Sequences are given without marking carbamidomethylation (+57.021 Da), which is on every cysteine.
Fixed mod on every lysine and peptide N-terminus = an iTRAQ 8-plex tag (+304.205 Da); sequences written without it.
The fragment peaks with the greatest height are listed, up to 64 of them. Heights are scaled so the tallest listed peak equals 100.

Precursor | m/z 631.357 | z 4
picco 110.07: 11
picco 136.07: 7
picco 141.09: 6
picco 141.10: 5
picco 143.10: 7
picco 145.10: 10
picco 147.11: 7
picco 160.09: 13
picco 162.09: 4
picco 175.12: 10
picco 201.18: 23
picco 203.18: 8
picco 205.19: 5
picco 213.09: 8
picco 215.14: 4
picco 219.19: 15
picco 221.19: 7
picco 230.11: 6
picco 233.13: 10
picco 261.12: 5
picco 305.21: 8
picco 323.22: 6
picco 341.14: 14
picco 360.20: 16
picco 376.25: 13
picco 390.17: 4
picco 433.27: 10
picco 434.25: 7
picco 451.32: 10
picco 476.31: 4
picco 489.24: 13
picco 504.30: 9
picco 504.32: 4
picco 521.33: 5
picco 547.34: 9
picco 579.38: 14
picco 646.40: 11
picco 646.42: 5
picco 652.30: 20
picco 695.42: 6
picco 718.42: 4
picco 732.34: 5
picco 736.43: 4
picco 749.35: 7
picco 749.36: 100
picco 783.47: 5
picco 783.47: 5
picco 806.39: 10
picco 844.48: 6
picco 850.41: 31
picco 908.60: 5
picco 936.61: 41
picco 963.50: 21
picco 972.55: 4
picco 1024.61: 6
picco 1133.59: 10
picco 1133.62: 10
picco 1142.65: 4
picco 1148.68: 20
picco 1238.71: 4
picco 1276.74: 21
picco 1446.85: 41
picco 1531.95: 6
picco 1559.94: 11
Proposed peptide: AGAKPDQIGIITPYEGQR
How sure: very strong
Calculated mass: 2521.4114 Da | Share of listed intensity explained: 63% | Bond coverage: 15 of 17 | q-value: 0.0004 | Species: Mus musculus | Neutral mass: 2521.399 Da
Peaks accounted for: y1 (175.12); y3 (360.20); y4 (489.24); y5 (652.30); y6 (749.36); y7 (850.41); y8 (963.50); y10 (1133.59); b1 (376.25); b2 (433.27); b3 (504.30); b4 (936.61); b6 (1148.68); b7 (1276.74); b8²⁺ (695.42); b9 (1446.85); b10 (1559.94); y6-NH3 (732.34); a3 (476.31); a10 (1531.95); PD internal (213.09); IT internal (215.14); PY-CO internal (233.13); PY internal (261.12); PDQ internal (341.14); PYE internal (390.17); imm(Y) (136.07)

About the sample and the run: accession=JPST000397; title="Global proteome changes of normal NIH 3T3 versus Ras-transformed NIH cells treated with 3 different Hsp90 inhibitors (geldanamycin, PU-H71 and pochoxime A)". The material is from Mus musculus. The sample: material: cultured fibroblast cells; time: 24 h treatment; medium: DMEM with 10% fetal bovine serum; mixed in run: normal NIH-3T3 and Ras-transformed NIH-3T3 cells treated with vehicle (DMSO), geldanamycin, PU-H71 or pochoxime A. Cleaved with trypsin. The experiment used TripleTOF 5600 as its mass spectrometer.